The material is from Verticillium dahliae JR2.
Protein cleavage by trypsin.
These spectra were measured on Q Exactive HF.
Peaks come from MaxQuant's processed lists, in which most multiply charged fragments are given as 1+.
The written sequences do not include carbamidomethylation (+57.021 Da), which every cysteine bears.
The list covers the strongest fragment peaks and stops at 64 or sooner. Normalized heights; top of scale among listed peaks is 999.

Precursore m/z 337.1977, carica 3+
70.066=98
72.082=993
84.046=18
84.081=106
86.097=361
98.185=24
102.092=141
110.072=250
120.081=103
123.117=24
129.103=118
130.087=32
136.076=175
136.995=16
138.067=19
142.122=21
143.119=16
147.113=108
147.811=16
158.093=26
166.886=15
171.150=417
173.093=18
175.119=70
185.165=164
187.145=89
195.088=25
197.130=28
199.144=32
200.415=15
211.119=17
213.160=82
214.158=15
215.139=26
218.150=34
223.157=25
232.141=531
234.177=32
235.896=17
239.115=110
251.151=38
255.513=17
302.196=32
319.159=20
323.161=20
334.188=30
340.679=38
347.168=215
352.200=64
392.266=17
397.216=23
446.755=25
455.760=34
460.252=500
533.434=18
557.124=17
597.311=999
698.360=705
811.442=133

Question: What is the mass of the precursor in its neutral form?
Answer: The expression (m/z − 1.00728) × 3 evaluates to 1008.571 Da.

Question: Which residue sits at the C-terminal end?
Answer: It is arginine (R).

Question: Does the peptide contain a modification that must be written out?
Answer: Modifications to report: none.

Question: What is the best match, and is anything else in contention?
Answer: VVLTHLDGR, probability 0.99

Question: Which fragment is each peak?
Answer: 175.12 = y1, 232.14 = y2, 347.17 = y3, 460.25 = y4, 597.31 = y5, 698.36 = y6, 811.44 = y7, 455.76 = y8^2, 199.14 = b2, 158.09 = y1-NH3, 340.68 = y6-H2O^2, 397.22 = y7-H2O^2, 446.76 = y8-H2O^2, 171.15 = a2, 185.17 = int(VL-CO), 187.15 = int(LT-CO), 197.13 = int(LT-H2O), 211.12 = int(TH-CO), 213.16 = int(VL), 215.14 = int(LT), 223.16 = int(HL-CO), 239.12 = int(TH), 251.15 = int(HL), 334.19 = int(LTH-H2O), 352.20 = int(LTH), 72.08 = imm(V), 86.10 = imm(L/I), 110.07 = imm(H)

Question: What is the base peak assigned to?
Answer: The peak at m/z 597.311 is assigned to y5, which represents the last 5 residues (HLDGR), charge 1+.

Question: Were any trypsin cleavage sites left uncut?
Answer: It has none.

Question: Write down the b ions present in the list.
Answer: b2.

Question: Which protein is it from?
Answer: Uncharacterized protein (BJF96_g1866, A0A2J8CY43), residues 297 to 305.